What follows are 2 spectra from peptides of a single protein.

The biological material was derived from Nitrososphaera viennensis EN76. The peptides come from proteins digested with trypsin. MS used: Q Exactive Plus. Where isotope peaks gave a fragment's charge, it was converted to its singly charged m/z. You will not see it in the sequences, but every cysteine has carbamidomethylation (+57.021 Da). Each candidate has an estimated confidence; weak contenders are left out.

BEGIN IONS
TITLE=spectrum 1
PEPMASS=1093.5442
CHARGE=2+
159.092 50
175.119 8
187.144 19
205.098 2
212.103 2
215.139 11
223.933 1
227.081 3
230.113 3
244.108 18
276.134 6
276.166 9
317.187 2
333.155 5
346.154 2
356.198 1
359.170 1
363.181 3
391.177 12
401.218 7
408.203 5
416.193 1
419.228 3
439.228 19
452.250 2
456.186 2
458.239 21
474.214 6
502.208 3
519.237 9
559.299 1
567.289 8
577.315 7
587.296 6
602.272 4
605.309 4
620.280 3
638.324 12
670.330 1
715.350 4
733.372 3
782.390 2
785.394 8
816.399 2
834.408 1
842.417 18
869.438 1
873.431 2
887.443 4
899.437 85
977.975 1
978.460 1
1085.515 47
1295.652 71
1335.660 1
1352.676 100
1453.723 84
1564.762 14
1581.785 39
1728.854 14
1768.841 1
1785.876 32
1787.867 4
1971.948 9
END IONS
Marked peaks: [(175.119, "y1 +R"), (276.166, "y2 +T"), (439.228, "y3 +Y"), (567.289, "y4 +Q"), (638.324, "y5 +A"), (785.394, "y6 +F"), (842.417, "y7 +G"), (899.437, "y8 +G"), (1085.515, "y9 +W"), (1295.652, "y11 +PL"), (1352.676, "y12 +G"), (1453.723, "y13 +T"), (1581.785, "y14 +Q"), (1728.854, "y15 +F"), (1785.876, "y16 +G"), (1971.948, "y17 +W"), (215.139, "b2 +TI"), (401.218, "b3 +W"), (458.239, "b4 +G"), (605.309, "b5 +F"), (733.372, "b6 +Q"), (834.408, "b7 +T"), (1335.660, "y12-NH3"), (1564.762, "y14-NH3"), (782.390, "y14-H2O 2+"), (1768.841, "y16-NH3"), (977.975, "y17-NH3 2+"), (587.296, "b5-H2O"), (715.350, "b6-H2O"), (816.399, "b7-H2O"), (873.431, "b8-H2O"), (187.144, "a2"), (577.315, "a5"), (205.098, "int GF"), (212.103, "int QT-H2O"), (230.113, "int QT"), (244.108, "int WG"), (276.134, "int FQ"), (333.155, "int GFQ"), (391.177, "int WGF"), (519.237, "int WGFQ"), (159.092, "immonium W")]
Candidates: {"TIWGFQTGPLWGGFAQYTR": 0.99}

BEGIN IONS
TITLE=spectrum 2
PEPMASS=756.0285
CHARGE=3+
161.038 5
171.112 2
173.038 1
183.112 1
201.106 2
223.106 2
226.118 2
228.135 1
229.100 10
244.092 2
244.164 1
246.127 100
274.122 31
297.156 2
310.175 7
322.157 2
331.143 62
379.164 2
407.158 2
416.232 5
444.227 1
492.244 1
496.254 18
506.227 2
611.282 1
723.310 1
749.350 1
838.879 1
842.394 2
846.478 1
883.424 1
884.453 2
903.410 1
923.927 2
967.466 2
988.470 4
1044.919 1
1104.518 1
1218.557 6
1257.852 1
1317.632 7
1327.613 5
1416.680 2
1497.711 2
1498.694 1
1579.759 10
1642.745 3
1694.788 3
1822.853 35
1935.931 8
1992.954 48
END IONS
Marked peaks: [(310.175, "y2 +YK"), (496.254, "y3 +W"), (611.282, "y4 +D"), (967.466, "y7 +REA"), (1104.518, "y8 +H"), (1218.557, "y9 +N"), (1317.632, "y10 +V"), (1579.759, "y12 +YV"), (1694.788, "y13 +D"), (883.424, "y14 2+ +A"), (1822.853, "y15 +G"), (1935.931, "y16 +L"), (1992.954, "y17 +G"), (274.122, "b2 +CL"), (331.143, "b3 +G"), (444.227, "b4 +L"), (903.410, "y15-NH3 2+"), (988.470, "y17-NH3 2+"), (246.127, "a2"), (416.232, "a4"), (171.112, "int LG"), (228.135, "int GLG"), (244.092, "int GAD"), (407.158, "int GADY")]
Candidates: {"CLGLGADYVVNHREADWYK": 0.99}

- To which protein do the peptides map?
  Putative NAD-dependent alcohol dehydrogenase (adh4, A0A060HUC6).

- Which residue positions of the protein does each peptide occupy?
  TIWGFQTGPLWGGFAQYTR (112-130), CLGLGADYVVNHREADWYK (211-229).

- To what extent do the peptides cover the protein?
  Residue count: 38 covered of 352 total (11%).